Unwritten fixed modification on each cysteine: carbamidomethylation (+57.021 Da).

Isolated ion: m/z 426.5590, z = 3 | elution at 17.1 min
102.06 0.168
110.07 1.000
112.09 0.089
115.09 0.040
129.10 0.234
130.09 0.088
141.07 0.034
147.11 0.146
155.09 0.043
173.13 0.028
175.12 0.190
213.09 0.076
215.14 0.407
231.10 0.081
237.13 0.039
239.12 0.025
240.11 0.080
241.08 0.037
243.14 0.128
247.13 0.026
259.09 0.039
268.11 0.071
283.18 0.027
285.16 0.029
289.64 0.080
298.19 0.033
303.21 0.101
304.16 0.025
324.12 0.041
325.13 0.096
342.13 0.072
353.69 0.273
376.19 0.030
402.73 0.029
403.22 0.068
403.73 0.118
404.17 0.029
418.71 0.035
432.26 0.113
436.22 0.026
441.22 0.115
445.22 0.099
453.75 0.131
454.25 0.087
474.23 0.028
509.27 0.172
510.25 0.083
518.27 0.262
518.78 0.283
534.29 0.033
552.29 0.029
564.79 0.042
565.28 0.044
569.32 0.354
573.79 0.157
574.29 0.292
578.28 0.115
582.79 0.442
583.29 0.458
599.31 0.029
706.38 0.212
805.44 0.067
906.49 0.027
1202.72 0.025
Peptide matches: {"LEETVHHERK": "99%"}
Modified residues: none
Elemental formula: C54H88N18O18
Calculated mass: 1276.6524 Da
Explained intensity: 76%
Bond coverage: 9 of 9
Taxon: Homo sapiens
Precursor neutral mass: 1276.655 Da
Residues whose order the peaks leave open: none
What each peak is: imm E at 102.06 | imm H at 110.07 | imm R-NH3 at 112.09 | y_1-H2O at 129.10 | y_1-NH3 at 130.09 | y_1 at 147.11 | internal ET-H2O at 213.09 | a_2 at 215.14 | internal ET at 231.10 | internal VH at 237.13 | internal EE-H2O at 241.08 | b_2 at 243.14 | internal EE at 259.09 | y_4^2 at 285.16 | y_2 at 303.21 | y_5^2 at 353.69 | y_6^2 at 403.22 | y_3 at 432.26 | y_7^2 at 453.75 | y_8-H2O^2 at 509.27 | y_8^2 at 518.27 | y_8^2 isotope at 518.78 | y_4-NH3 at 552.29 | y_4 at 569.32 | y_9-H2O^2 at 573.79 | y_9-NH3^2 at 574.29 | y_9^2 at 582.79 | y_9^2 isotope at 583.29 | y_5 at 706.38 | y_6 at 805.44 | y_7 at 906.49

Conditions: The sample comes from Homo sapiens. Sample conditions: material: cells; extract: HLA class I bound peptides (immunoprecipitation); fraction: SCX fraction 3. For these spectra the fragmentation method was HCD.